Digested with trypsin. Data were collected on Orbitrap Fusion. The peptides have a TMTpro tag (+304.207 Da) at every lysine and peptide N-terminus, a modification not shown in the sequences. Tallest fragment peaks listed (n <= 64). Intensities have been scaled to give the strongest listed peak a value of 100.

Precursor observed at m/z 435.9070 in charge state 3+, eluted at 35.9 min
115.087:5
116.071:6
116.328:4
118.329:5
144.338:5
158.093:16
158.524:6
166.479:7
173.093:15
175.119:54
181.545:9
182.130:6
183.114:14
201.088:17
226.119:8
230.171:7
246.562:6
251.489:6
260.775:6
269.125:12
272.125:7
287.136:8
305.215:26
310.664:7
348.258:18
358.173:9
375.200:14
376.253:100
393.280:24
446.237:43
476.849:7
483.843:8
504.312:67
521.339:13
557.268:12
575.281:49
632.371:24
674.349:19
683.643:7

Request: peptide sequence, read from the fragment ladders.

Since the precursor at m/z 435.9070 has charge 3+, its neutral mass is 1304.699 Da.

y ions, from the C-terminus, starting at water plus a proton (19.018):
y1 175.119: +156.101 = R
y3 375.200: +200.081 = a mass that would fit A + E, or C + P
y4 446.237: +71.037 = A
y5 575.281: +129.044 = E
y6 674.349: +99.068 = V
End of the y ladder to MH+: 631.36 = a gap, not read here

Starting from a proton (1.007), the b series reads from the N-terminus:
b1 376.253: +375.246 = A with the terminal +304.21
b2 504.312: +128.059 = Q
b3 632.371: +128.059 = Q

Combined: AQQVEA<200.081>R. These steps give only the mass of each gap.

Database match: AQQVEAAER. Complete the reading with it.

200.081 Da is AE, whose residues add up to 200.080.
Calculated mass 1304.701 Da; observed 1304.699 Da.

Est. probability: 99%
Ion assignments: y1-17 (158.093); int EA-28 (173.093); y1 (175.119); int EA (201.088); int EAA (272.125); y2-17 (287.136); whole tag (305.215); a1 (348.258); y3-17 (358.173); y3 (375.200); b1 (376.253); y4 (446.237); b2 (504.312); y5-18 (557.268); y5 (575.281); b3 (632.371); y6 (674.349)